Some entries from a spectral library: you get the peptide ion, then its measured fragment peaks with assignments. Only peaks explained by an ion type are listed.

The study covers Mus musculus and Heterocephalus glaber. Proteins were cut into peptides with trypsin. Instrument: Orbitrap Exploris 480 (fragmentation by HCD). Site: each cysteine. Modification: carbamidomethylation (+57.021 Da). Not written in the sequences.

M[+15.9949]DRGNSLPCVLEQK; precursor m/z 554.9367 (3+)
129.1028, 15% (y1-H2O)
130.0859, 5% (y1-NH3)
147.1132, 7% (y1)
215.1386, 10% (internal LE-CO)
230.0964, 9% (internal PC-CO)
243.1343, 14% (internal LE)
257.1602, 6% (y2-H2O)
258.0890, 19% (internal PC)
258.1438, 8% (y2-NH3)
275.1705, 11% (y2)
330.1318, 8% (b6-H2O 2+)
330.6257, 7% (b6-NH3 2+)
339.1377, 17% (b6 2+)
357.1601, 30% (internal PCV)
386.2037, 13% (y3-H2O)
404.2124, 9% (y3)
437.2285, 42% (y7 2+)
470.2445, 14% (internal LPCV)
517.2953, 17% (y4)
590.2371, 14% (b5)
599.2842, 15% (internal PCVLE)
613.2692, 13% (b6-CH4SO)
616.3621, 15% (y5)
649.2755, 21% (a6)
659.2551, 32% (b6-H2O)
677.2667, 100% (b6)
726.3565, 10% (b7-CH4SO)
762.3563, 22% (a7)
776.3974, 28% (y6)
790.3518, 36% (b7)
873.4515, 89% (y7)
Probability: 0.99